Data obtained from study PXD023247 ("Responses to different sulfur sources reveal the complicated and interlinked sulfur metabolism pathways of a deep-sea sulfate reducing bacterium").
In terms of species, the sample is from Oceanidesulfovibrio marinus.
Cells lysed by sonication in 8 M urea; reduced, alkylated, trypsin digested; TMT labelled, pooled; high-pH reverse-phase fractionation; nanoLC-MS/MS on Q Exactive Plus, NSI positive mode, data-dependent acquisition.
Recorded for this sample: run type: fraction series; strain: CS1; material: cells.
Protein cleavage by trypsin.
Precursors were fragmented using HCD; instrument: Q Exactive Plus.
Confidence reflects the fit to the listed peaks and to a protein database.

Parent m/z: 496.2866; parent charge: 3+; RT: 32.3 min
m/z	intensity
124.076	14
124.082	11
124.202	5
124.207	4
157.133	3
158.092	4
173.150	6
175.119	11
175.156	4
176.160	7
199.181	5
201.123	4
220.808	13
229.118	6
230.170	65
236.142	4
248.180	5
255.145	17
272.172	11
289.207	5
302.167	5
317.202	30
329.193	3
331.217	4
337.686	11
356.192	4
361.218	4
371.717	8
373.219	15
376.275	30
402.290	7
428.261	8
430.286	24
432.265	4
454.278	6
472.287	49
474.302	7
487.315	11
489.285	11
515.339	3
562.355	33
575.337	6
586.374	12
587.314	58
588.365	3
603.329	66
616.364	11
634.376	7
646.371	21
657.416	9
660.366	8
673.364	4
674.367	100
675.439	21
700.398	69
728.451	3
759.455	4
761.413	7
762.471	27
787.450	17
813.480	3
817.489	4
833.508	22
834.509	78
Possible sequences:
1. [TMT6plex]-TTGNAILDVTPR, 99%
Mods: a TMT 6/10/11-plex tag on the N-terminus | Calculated monoisotopic mass: 1485.8354 Da | Bonds covered: 11 of 11 | Neutral mass: 1485.838 Da
Fragment annotation: 158.092: y1-NH3, 175.119: y1, 201.123: int. VT, 229.118: int. LD, 230.170: intact tag, 255.145: y2-NH3, 272.172: y2, 331.217: b1, 356.192: y3-NH3, 373.219: y3, 432.265: b2, 454.278: y4-H2O, 472.287: y4, 489.285: b3, 575.337: a4, 587.314: y5, 603.329: b4, 646.371: a5, 674.367: b5, 700.398: y6, 759.455: a6, 787.450: b6, 813.480: y7
Likely interfering peptide: [TMT6plex]-LATAAATGELSVR [z=3] - 361.218: y3, 474.302: y4, 515.339: b3, 586.374: b4, 657.416: b5, 660.366: y6, 728.451: b6, 761.413: y7